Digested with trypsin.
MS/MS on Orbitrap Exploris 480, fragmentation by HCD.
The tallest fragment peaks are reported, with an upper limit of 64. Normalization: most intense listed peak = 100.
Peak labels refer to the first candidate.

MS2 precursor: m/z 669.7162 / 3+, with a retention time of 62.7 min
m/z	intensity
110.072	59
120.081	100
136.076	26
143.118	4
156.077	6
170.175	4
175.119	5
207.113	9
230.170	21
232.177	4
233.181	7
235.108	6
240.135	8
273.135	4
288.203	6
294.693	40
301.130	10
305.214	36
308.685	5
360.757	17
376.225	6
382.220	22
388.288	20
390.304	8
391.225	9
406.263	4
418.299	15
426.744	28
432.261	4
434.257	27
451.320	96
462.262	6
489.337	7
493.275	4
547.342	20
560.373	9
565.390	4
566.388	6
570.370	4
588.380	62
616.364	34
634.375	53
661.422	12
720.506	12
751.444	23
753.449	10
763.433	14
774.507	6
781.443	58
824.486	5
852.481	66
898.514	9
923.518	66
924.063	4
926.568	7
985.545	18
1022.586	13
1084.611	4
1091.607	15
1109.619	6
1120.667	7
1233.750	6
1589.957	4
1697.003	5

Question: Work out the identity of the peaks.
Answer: 110.072 (H immonium), 120.081 (F immonium), 136.076 (Y immonium), 207.113 (SF-CO internal), 235.108 (SF internal), 273.135 (YH-CO internal), 294.693 (y2²⁺), 301.130 (YH internal), 305.214 (cleaved tag), 376.225 (y3²⁺), 406.263 (a1), 434.257 (b1), 451.320 (y1), 493.275 (y5²⁺), 547.342 (b2), 570.370 (y2-H2O), 588.380 (y2), 616.364 (b3-H2O), 634.375 (b3), 751.444 (y3), 753.449 (a4), 763.433 (b4-H2O), 781.443 (b4), 824.486 (a5), 852.481 (b5), 898.514 (y4), 923.518 (b6), 985.545 (y5), 1022.586 (b7), 1084.611 (y6), 1091.607 (b8-H2O), 1109.619 (b8)

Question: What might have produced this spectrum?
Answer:
  (tmtpro)-ELSFAAVSFYHK(tmtpro), probability 99%
Likely co-fragmented peptide: (tmtpro)-IAATILTSPDLRK(tmtpro) (3+), giving 489.337 (b2), 560.373 (b3), 661.422 (b4), 720.506 (y3), 774.507 (b5), 1120.667 (y7), 1233.750 (y8), 1589.957 (y12)